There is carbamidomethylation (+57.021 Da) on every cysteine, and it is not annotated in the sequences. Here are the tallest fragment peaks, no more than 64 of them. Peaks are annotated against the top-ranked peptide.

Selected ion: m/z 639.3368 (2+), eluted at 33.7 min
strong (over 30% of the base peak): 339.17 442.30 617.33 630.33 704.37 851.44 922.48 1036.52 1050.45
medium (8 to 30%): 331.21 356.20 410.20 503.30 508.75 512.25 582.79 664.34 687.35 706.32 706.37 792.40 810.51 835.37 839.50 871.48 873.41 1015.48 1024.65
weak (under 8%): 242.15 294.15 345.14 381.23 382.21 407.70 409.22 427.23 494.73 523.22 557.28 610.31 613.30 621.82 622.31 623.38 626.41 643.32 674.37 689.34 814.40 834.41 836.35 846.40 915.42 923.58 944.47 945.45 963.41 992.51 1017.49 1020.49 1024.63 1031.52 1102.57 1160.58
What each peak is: 704.37 [y6], 630.33 [precursor-H2O^2], 1036.52 [y9], 851.44 [y7], 339.17 [b3-NH3], 922.48 [y8], 617.33 [y5], 503.30 [y4], 410.20 [b4-NH3], 356.20 [b3], 687.35 [y6-NH3], 427.23 [b4], 557.28 [b5-NH3], 643.32 [b6-H2O], 242.15 [b2], 834.41 [y7-NH3], 409.22 [b4-H2O]
Likeliest peptide: QLNAFSNSQLR 99%
PTMs: none
Matched intensity: 55%
Backbone bonds with an ion: 6 of 10
Residues the ladder does not order: Q1-L2, S8-R11

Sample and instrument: Biological source: Adineta vaga. Recorded for this sample: material: whole animal soluble protein extract. Proteolysis: trypsin. The measurements were made on timsTOF Pro.